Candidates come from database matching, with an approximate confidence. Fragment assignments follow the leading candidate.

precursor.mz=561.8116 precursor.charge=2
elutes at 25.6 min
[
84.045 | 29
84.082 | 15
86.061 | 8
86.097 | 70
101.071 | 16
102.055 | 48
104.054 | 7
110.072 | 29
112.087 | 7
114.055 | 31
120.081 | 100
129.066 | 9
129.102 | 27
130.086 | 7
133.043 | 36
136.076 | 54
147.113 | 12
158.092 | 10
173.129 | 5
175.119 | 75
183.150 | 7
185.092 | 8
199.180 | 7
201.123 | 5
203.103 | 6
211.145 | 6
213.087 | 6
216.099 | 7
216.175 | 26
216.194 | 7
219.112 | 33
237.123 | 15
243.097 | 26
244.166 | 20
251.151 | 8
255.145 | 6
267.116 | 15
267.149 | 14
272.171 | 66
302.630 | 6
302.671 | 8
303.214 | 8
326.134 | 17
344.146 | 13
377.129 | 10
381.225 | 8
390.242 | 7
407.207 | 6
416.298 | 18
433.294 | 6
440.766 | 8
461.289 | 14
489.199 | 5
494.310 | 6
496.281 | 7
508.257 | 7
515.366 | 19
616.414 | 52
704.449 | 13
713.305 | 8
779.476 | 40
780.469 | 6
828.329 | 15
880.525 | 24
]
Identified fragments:
175.119	y1 +R
303.214	y2 +K
416.298	y3 +L
515.366	y4 +V
616.414	y5 +T
779.476	y6 +Y
390.242	y6++
880.525	y7 +T
440.766	y7++
114.055	b1 +[Acetyl]-A
243.097	b2 +E
344.146	b3 +T
158.092	y1-NH3
496.281	y8-H2O++
326.134	b3-H2O
489.199	b4-H2O
86.061	a1
173.129	internal-TV-CO
201.123	internal-TV
84.045	imm. E-H2O
84.082	imm. K-NH3
86.097	imm. L/I
102.055	imm. E
112.087	imm. R-NH3
136.076	imm. Y
Assignment: [Acetyl]-AETYTVLKR [near certain, 99%]
Theoretical neutral mass: 1121.6081 Da | Precursor mass error: +0.5 ppm | Matched intensity: 49% | From protein: phosphoglucomutase (alpha-D-glucose-1,6-bisphosphate-dependent) (EmuJ_000943900, A0A068YB15) | Taxon: Echinococcus multilocularis | Precursor neutral mass: 1121.609 Da | Residues the ladder does not order: none

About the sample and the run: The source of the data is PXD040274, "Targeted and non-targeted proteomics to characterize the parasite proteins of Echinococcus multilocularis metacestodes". Sampled organism(s): Echinococcus multilocularis. Sample details: material: metacestode vesicle tissue; method: nanoLC C18, Q Exactive, data-dependent label-free. enzyme=trypsin. Fragment ions were generated by HCD.